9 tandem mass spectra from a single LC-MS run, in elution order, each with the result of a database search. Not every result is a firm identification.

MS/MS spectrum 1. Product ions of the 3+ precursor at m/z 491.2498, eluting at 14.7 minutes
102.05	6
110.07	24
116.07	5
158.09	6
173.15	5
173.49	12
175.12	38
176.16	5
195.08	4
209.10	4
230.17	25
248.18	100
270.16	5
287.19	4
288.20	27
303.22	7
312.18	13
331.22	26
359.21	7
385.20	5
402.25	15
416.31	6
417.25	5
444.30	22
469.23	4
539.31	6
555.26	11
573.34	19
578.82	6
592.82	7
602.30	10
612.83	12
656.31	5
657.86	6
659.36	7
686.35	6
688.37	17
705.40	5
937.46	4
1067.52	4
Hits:
1. [+229.1629]-EQDTSAH[+57.0215]LER - likely
Fragment matches:
| m/z | ion |
|---|---|
| 102.05 | immonium E |
| 110.07 | immonium H |
| 158.09 | y(1)-NH3 |
| 175.12 | y(1) |
| 230.17 | tag ion |
| 331.22 | a(1) |
| 359.21 | b(1) |
| 385.20 | y(6)²⁺ |
| 417.25 | y(3) |
| 602.30 | b(3) |

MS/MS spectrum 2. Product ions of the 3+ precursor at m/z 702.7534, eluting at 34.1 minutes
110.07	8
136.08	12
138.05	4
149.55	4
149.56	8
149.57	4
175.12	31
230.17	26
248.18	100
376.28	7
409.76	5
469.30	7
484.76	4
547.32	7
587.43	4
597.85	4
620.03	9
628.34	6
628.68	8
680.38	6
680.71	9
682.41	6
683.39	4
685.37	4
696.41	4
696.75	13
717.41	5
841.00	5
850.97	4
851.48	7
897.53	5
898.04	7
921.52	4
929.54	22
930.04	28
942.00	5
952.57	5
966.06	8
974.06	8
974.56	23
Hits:
1. [+229.1629]-ASLSIIPTGHTLRPRTR picked at isotope +1 - toss-up
2. [+229.1629]-K[+229.1629]MQGQMLDAK[+229.1629]LR - long shot
The fragments do not clearly separate these candidates.
Fragment matches, assuming the first:
| m/z | ion |
|---|---|
| 110.07 | immonium H |
| 175.12 | y(1) |
| 230.17 | tag ion |
| 547.32 | y(9)²⁺ |
| 597.85 | y(10)²⁺ |
| 696.41 | precursor-H2O³⁺ |
| 696.75 | precursor-NH3³⁺ |
| 966.06 | b(16)²⁺ |

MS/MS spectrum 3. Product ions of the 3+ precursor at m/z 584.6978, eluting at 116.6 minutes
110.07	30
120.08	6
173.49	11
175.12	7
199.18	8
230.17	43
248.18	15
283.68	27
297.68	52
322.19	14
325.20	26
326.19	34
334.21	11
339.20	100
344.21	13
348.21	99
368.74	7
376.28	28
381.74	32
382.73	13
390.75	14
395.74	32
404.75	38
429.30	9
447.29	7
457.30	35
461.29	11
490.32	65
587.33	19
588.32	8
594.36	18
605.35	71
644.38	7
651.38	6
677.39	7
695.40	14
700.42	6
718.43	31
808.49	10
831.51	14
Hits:
1. [+229.1629]-NLHTLILIN[+0.9840]NK[+229.1629] - near certain
Modifications: a TMT 6/10/11-plex tag on the N-terminus, deamidation on N9 and a TMT 6/10/11-plex tag on K11; Molecular formula: C74[13C]8H140N18[15N]2O21; Calculated mass: 1751.0711 Da; Intensity explained: 75%; Backbone bonds with an ion: 10 of 10
Fragment matches:
| m/z | ion |
|---|---|
| 110.07 | immonium H |
| 230.17 | tag ion |
| 297.68 | b(3)²⁺ |
| 339.20 | b(4)-H2O²⁺ |
| 344.21 | b(1) |
| 348.21 | b(4)²⁺ |
| 376.28 | y(1) |
| 395.74 | b(5)-H2O²⁺ |
| 404.75 | b(5)²⁺ |
| 429.30 | a(2) |
| 457.30 | b(2) |
| 461.29 | b(6)²⁺ |
| 490.32 | y(2) |
| 587.33 | y(3)-H2O |
| 588.32 | y(3)-NH3 |
| 594.36 | b(3) |
| 605.35 | y(3) |
| 677.39 | b(4)-H2O |
| 695.40 | b(4) |
| 700.42 | y(4)-H2O |
| 718.43 | y(4) |
| 808.49 | b(5) |
| 831.51 | y(5) |

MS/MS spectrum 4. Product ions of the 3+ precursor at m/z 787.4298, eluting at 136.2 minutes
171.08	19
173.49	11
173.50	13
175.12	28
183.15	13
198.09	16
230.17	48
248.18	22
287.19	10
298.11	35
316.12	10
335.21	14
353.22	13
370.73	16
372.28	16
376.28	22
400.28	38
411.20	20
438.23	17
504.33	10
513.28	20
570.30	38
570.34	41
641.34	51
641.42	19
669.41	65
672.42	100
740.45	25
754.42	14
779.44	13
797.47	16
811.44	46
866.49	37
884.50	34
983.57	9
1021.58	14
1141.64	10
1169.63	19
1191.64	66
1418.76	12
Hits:
1. [+229.1629]-GLP[+15.9949]GVAGSVGEP[+15.9949]GPLGIAGPP[+15.9949]GAR - likely
Fragment matches:
| m/z | ion |
|---|---|
| 171.08 | internal-P[+15.9949]G |
| 175.12 | y(1) |
| 230.17 | tag ion |
| 287.19 | b(1) |
| 372.28 | a(2) |
| 400.28 | b(2) |
| 438.23 | internal-P[+15.9949]GPLG |
| 513.28 | y(5) |
| 570.30 | y(6) |
| 570.34 | b(4) |
| 641.34 | y(7) |
| 641.42 | a(5) |
| 669.41 | b(5) |
| 740.45 | b(6) |
| 754.42 | y(8) |
| 797.47 | b(7) |
| 811.44 | y(9) |
| 866.49 | b(8)-H2O |
| 884.50 | b(8) |
| 983.57 | b(9) |
| 1021.58 | y(11) |
| 1141.64 | a(11) |
| 1169.63 | b(11) |
| 1191.64 | y(13) |
| 1418.76 | b(14)-H2O |

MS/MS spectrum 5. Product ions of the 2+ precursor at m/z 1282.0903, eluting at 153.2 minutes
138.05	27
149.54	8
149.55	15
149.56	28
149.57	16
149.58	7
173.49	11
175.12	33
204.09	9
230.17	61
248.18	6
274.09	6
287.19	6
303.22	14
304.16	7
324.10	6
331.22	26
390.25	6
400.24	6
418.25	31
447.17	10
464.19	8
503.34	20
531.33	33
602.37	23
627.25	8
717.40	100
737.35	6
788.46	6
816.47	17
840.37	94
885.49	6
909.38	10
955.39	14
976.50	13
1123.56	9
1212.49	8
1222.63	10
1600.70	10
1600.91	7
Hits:
1. [+229.1629]-TSLADVC[+57.0215]FVEEQN[+0.9840]NVYC[+57.0215]ER - very likely
Modifications: a TMT 6/10/11-plex tag on the N-terminus, carbamidomethylation on C7, deamidation on N13 and carbamidomethylation on C17; Molecular formula: C105[13C]4H168N27[15N]O39S2; Calculated mass: 2562.1569 Da; Intensity explained: 75%; Backbone bonds with an ion: 16 of 18
Fragment matches:
| m/z | ion |
|---|---|
| 175.12 | y(1) |
| 230.17 | tag ion |
| 303.22 | a(1) |
| 304.16 | y(2) |
| 324.10 | internal-YC[+57.0215] |
| 331.22 | b(1) |
| 390.25 | a(2) |
| 400.24 | b(2)-H2O |
| 418.25 | b(2) |
| 447.17 | y(3)-NH3 |
| 464.19 | y(3) |
| 503.34 | a(3) |
| 531.33 | b(3) |
| 602.37 | b(4) |
| 627.25 | y(4) |
| 717.40 | b(5) |
| 816.47 | b(6) |
| 840.37 | y(6) |
| 955.39 | y(7) |
| 976.50 | b(7) |
| 1123.56 | b(8) |
| 1212.49 | y(9) |
| 1222.63 | b(9) |

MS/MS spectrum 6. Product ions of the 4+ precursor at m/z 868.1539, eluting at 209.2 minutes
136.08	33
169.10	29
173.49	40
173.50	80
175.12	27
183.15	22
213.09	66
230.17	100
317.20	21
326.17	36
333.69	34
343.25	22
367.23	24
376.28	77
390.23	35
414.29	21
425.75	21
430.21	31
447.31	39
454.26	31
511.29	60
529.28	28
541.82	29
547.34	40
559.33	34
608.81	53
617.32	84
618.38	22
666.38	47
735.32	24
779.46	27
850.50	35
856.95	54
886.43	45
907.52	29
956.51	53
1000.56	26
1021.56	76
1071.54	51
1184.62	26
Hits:
1. [+229.1629]-TLDPDDMVYC[+57.0215]GTYDNALDNDNYNLAK[+229.1629] picked at isotope +1 - toss-up
Fragment matches:
| m/z | ion |
|---|---|
| 136.08 | immonium Y |
| 230.17 | tag ion |
| 376.28 | y(1) |
| 447.31 | y(2) |
| 559.33 | b(3) |
| 886.43 | b(6) |

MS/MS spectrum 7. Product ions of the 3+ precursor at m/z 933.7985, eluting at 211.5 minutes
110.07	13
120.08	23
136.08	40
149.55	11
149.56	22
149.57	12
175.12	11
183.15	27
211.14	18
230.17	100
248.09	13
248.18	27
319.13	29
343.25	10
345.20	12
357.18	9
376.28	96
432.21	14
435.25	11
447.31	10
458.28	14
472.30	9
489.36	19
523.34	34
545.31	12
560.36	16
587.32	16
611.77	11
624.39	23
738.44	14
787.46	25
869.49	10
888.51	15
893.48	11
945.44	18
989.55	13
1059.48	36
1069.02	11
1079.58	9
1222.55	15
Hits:
1. [+229.1629]-IEDENDNYPIFTETTYTFK[+229.1629] picked at isotope +1 - near certain
Modifications: a TMT 6/10/11-plex tag on the N-terminus and a TMT 6/10/11-plex tag on K19; Molecular formula: C122[13C]8H190N24[15N]2O42; Calculated mass: 2797.3740 Da; Intensity explained: 62%; Backbone bonds with an ion: 12 of 18
Fragment matches:
| m/z | ion |
|---|---|
| 120.08 | immonium F |
| 136.08 | immonium Y |
| 183.15 | internal-PI-CO |
| 211.14 | internal-PI |
| 230.17 | tag ion |
| 343.25 | b(1) |
| 376.28 | y(1) |
| 472.30 | b(2) |
| 523.34 | y(2) |
| 587.32 | b(3) |
| 624.39 | y(3) |
| 787.46 | y(4) |
| 888.51 | y(5) |
| 945.44 | b(6) |
| 989.55 | y(6) |
| 1059.48 | b(7) |
| 1222.55 | b(8) |

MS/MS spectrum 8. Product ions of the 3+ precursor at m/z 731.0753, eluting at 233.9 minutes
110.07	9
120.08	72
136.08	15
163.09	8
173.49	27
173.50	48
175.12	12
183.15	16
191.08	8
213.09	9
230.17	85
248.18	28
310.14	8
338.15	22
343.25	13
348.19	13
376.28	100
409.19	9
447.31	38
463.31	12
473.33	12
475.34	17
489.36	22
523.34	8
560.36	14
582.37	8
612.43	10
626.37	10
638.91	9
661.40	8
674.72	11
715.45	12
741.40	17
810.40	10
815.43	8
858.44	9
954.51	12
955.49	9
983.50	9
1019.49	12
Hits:
1. [+229.1629]-LGM[+15.9949]LEDDLLALNSPSK[+229.1629] picked at isotope +1 - toss-up
Fragment matches:
| m/z | ion |
|---|---|
| 230.17 | tag ion |
| 343.25 | b(1) |
| 376.28 | y(1) |
| 463.31 | y(2) |
| 560.36 | y(3) |
| 955.49 | b(7)-CH4SO |
| 1019.49 | b(7) |

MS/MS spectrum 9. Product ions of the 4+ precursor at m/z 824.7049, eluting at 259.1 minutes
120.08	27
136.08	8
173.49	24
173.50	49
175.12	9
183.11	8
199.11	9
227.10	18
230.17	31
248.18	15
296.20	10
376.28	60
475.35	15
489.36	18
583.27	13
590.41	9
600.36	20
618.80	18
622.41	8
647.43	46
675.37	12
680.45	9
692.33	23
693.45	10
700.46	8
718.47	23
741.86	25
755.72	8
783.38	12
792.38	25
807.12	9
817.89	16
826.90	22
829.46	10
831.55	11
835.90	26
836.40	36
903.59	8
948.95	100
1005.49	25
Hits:
1. [+229.1629]-NDANPETH[+57.0215]AFVTSPEIVTALAIAGTLK[+229.1629] - likely
Fragment matches:
| m/z | ion |
|---|---|
| 120.08 | immonium F |
| 199.11 | internal-PE-CO |
| 227.10 | internal-PE |
| 230.17 | tag ion |
| 376.28 | y(1) |
| 489.36 | y(2) |
| 583.27 | b(8)²⁺ |
| 590.41 | y(3) |
| 618.80 | b(9)²⁺ |
| 647.43 | y(4) |
| 692.33 | b(10)²⁺ |
| 700.46 | y(12)²⁺ |
| 718.47 | y(5) |
| 741.86 | b(11)²⁺ |
| 783.38 | b(12)-H2O²⁺ |
| 792.38 | b(12)²⁺ |
| 826.90 | b(13)-H2O²⁺ |
| 831.55 | y(6) |
| 835.90 | b(13)²⁺ |
| 836.40 | b(13)²⁺ isotope |
| 948.95 | b(15)²⁺ |
| 1005.49 | b(16)²⁺ |

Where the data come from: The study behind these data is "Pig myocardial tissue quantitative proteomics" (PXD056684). Sample: Sus scrofa domesticus. Sample conditions: strain: Large White; material: myocardial tissue. The sample was digested using trypsin. Peptides were fragmented with HCD and the spectra were recorded on Orbitrap Fusion.